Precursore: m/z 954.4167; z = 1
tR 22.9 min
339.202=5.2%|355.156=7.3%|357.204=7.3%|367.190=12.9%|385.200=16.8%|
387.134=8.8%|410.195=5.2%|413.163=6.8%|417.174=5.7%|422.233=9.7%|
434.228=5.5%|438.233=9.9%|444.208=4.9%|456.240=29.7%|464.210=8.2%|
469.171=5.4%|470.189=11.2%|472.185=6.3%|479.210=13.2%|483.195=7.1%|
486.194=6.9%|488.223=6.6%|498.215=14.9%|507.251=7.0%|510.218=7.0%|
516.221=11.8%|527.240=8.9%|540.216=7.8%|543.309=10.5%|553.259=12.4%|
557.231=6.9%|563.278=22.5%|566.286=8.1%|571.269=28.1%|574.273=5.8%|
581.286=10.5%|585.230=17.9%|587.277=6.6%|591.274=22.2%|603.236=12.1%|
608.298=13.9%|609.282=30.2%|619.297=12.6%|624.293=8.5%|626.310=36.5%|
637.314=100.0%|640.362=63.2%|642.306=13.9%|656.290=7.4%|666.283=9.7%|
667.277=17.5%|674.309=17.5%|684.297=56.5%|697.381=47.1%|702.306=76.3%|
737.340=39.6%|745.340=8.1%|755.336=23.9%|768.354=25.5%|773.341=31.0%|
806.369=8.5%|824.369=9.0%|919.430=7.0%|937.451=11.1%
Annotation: 385.200 -> int(PTSV), 417.174 -> int(MPTS), 456.240 -> int(PTSVA), 585.230 -> b6-18, 603.236 -> b6, 619.297 -> y6-18, 637.314 -> y6, 674.309 -> a7, 684.297 -> b7-18, 702.306 -> b7, 745.340 -> a8, 755.336 -> b8-18, 768.354 -> y7, 773.341 -> b8
Candidate: GEMPTSVAY, 99%
Modified residues: none
Elemental formula: C41H63N9O15S
Mass error: -7.3 ppm
Explained intensity: 40%
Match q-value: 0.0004
Measured neutral mass: 953.409 Da
Residues whose order the peaks leave open: G1-E2, P4-S6

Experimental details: The material is from Homo sapiens. Sample details: material: pleural effusion cells; clinical group: epithelioid malignant pleural mesothelioma; extract: HLA class I peptides (W6/32 immunoprecipitation). The peptides were measured without protease digestion. Which instrument? Bruker Daltonics timsTOF series.